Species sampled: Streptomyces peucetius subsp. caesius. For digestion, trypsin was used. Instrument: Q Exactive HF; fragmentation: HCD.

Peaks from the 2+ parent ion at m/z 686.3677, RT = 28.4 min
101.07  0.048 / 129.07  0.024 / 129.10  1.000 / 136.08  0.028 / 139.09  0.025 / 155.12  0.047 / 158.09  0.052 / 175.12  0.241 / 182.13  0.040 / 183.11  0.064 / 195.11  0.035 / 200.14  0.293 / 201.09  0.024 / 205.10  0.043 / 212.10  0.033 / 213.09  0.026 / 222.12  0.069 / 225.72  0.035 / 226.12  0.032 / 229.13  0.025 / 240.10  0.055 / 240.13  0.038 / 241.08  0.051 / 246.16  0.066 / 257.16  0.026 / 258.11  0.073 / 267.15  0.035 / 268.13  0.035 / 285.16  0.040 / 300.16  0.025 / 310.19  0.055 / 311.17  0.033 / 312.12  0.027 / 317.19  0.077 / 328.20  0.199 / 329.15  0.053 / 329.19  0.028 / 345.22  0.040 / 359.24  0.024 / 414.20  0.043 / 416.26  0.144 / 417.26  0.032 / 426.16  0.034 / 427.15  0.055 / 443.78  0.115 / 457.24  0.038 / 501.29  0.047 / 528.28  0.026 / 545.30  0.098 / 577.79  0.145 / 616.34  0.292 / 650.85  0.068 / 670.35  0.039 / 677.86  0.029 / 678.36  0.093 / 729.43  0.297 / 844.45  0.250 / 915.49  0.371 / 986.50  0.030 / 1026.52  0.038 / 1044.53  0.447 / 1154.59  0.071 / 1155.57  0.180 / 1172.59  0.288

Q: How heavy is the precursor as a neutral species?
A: 1370.721 Da, where the mass equals 2 times (m/z − 1.00728).

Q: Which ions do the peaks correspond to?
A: 175.12 -> y1; 246.16 -> y2; 345.22 -> y3; 416.26 -> y4; 545.30 -> y5; 616.34 -> y6; 729.43 -> y7; 844.45 -> y8; 915.49 -> y9; 1044.53 -> y10; 1172.59 -> y11; 650.85 -> y12^2; 200.14 -> b2; 328.20 -> b3; 457.24 -> b4; 528.28 -> b5; 158.09 -> y1-NH3; 229.13 -> y2-NH3; 300.16 -> y6-NH3^2; 1026.52 -> y10-H2O; 1154.59 -> y11-H2O; 1155.57 -> y11-NH3; 577.79 -> y11-H2O^2; 182.13 -> b2-H2O; 183.11 -> b2-NH3; 310.19 -> b3-H2O; 311.17 -> b3-NH3; 677.86 -> p-NH3^2; 201.09 -> int. EA; 240.10 -> int. QE-H2O; 257.16 -> int. KQ; 258.11 -> int. QE; 329.15 -> int. QEA; 101.07 -> immonium Q

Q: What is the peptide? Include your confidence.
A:
  AKQEADIAEAVAR (prob. 0.99)

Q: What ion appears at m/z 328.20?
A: mz=328.20; ion=b3; description=the first 3 residues (AKQ), charge 1+